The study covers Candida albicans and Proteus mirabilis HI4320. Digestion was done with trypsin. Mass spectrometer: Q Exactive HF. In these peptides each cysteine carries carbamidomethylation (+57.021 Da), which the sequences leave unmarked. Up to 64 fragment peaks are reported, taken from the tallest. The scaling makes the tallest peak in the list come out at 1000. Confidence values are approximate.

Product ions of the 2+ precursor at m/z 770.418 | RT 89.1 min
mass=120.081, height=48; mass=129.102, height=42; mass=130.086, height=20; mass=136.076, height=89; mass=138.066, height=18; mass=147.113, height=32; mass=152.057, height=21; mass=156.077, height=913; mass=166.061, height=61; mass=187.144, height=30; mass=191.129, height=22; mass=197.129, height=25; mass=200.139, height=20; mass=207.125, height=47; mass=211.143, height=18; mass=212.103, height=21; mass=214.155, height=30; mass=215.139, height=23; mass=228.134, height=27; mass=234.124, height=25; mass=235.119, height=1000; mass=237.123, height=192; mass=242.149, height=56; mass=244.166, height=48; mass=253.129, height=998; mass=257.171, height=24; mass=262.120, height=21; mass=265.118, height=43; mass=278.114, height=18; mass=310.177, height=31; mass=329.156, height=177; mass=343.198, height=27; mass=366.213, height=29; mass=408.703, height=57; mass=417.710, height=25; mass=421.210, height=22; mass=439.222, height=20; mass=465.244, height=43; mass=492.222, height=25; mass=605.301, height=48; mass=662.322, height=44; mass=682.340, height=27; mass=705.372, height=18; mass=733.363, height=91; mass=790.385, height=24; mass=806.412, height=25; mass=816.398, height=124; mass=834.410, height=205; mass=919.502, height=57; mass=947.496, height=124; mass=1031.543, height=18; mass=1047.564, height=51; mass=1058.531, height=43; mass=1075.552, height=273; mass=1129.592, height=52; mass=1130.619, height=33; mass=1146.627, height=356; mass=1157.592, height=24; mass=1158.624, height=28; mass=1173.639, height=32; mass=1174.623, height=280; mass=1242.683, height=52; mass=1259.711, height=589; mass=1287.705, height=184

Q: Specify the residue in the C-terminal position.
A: H = histidine.

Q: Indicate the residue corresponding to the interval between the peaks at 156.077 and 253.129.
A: That is a gap of 97.052, so it matches proline (P) (residue mass 97.053).

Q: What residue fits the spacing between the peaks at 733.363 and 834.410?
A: The gap equals 101.047 and corresponds to threonine (T), which has a residue mass of 101.048.

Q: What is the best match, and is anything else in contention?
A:
#1 RGDYLGATIQVIPH (confident, 99%)

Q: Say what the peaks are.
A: 136.076 Imm-Y; 138.066 y1-H2O; 156.077 y1; 187.144 int TI-CO; 197.129 int TI-H2O; 200.139 int QV-CO; 211.143 int IP; 214.155 int IQ-CO; 215.139 int TI; 228.134 int QV; 235.119 y2-H2O; 242.149 int IQ; 253.129 y2; 329.156 b3; 343.198 int TIQ; 366.213 y3; 408.703 b8-H2O^2; 417.710 b8^2; 465.244 b9-H2O^2; 492.222 b4; 605.301 b5; 662.322 b6; 705.372 a7; 733.363 b7; 806.412 a8; 816.398 b8-H2O; 834.410 b8; 919.502 a9; 947.496 b9; 1047.564 a10; 1058.531 b10-NH3; 1075.552 b10; 1146.627 a11; 1157.592 b11-NH3; 1174.623 b11; 1259.711 a12; 1287.705 b12

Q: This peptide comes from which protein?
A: CTP synthase (pyrG, B4EUF6, Proteus mirabilis), residues 105 to 118.

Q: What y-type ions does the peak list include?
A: y1, y2 and y3.